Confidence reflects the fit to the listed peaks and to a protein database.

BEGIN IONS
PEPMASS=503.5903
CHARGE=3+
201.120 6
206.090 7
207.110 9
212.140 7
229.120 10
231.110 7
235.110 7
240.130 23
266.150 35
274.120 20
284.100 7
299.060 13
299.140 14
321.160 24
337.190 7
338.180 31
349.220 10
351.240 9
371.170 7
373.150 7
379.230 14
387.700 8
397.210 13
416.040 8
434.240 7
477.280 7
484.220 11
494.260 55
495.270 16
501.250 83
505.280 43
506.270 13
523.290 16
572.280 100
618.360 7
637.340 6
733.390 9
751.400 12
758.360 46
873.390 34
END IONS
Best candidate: EKPPAIDWAYYR
Probability: 0.99
Mods: none | Theoretical neutral mass: 1507.7460 Da | Precursor error: +2.1 ppm | Intensity explained: 78% | Bond coverage: 6 of 11 | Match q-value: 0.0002 | Specificity: one end was not made by the enzyme | Residues the ladder does not order: E1-A5, Y11-R12
Ions assigned: 229.120 = int. ID; 235.110 = int. AY; 240.130 = b2-18; 266.150 = int. PPA; 321.160 = y2-17; 337.190 = b3-18; 338.180 = y2; 371.170 = y5-17^2+; 373.150 = int. DWA; 397.210 = int. PAID; 434.240 = b4-18; 484.220 = y3-17; 494.260 = int. PPAID; 501.250 = y3; 505.280 = b5-18; 506.270 = b5-17; 523.290 = b5; 572.280 = y4; 618.360 = b6-18; 733.390 = b7-18; 751.400 = b7; 758.360 = y5; 873.390 = y6

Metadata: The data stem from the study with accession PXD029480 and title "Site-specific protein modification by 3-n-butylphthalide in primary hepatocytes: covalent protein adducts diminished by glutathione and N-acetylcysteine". The sample derives from Rattus norvegicus. enzyme=trypsin. The mass spectrometer was Q Exactive HF-X.